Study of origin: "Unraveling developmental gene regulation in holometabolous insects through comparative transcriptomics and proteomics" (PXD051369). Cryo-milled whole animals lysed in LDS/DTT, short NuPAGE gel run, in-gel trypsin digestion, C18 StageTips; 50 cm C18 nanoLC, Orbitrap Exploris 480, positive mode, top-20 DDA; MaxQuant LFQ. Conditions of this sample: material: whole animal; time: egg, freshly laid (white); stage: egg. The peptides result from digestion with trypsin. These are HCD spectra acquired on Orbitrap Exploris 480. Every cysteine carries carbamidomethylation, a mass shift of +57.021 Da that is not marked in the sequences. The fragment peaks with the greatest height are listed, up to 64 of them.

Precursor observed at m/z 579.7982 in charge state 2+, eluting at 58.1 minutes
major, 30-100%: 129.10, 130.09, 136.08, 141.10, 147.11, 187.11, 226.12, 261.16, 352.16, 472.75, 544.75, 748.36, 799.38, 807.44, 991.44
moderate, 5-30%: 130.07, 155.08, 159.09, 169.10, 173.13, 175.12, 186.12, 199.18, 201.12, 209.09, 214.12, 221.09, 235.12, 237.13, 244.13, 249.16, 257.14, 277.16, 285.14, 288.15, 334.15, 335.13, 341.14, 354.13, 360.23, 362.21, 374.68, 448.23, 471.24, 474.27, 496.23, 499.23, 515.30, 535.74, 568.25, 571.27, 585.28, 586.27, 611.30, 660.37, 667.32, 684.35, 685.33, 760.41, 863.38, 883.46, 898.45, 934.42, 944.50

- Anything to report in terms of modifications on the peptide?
  The answer is no.

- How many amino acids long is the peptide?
  Residues: 10.

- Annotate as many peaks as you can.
  129.10 y1-H2O | 130.09 y1-NH3 | 147.11 y1 | 187.11 a2 | 244.13 y2-NH3 | 261.16 y2 | 352.16 b3 | 360.23 y3 | 471.24 a4 | 472.75 y8^2+ | 474.27 y4 | 499.23 b4 | 568.25 b5-H2O | 586.27 b5 | 660.37 y6 | 667.32 b6-H2O | 685.33 b6 | 799.38 b7 | 807.44 y7 | 898.45 b8 | 944.50 y8

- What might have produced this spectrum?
  DVHFSVNVNK
Estimated probability: 0.99
Also possible: none in contention